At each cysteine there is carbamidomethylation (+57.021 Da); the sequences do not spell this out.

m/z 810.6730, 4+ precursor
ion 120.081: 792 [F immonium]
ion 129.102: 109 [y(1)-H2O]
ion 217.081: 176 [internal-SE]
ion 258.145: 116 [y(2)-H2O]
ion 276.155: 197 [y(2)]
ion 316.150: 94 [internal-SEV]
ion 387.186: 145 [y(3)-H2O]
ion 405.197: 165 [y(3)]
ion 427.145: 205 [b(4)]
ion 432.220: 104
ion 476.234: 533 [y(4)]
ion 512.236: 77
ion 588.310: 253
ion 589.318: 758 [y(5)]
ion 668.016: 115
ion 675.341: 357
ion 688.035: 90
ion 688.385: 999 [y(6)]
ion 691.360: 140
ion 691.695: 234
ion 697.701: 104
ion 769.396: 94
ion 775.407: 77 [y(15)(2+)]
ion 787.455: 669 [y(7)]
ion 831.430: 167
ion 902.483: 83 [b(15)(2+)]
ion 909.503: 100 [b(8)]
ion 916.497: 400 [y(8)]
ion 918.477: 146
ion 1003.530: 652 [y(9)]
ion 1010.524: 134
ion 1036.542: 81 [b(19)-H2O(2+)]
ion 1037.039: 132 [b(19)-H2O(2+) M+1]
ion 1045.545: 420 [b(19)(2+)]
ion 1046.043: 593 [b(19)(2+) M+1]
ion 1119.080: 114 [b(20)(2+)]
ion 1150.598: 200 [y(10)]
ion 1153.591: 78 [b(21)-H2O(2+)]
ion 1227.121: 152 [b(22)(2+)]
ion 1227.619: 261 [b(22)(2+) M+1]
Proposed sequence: [-17.0265]-QAEDIKKIFEFKETLGTGAFSEVVLAEEK (0.90)
Modifications: cyclisation to pyroglutamate on the N-terminus
Elemental formula: C148H231N33O48
Precursor error: -0.6 ppm
Backbone bonds with an ion: 13 of 28
Neutral mass: 3238.663 Da

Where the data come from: Origin (species): Homo sapiens. The proteins underwent trypsin digestion. Note that fragmentation was by HCD.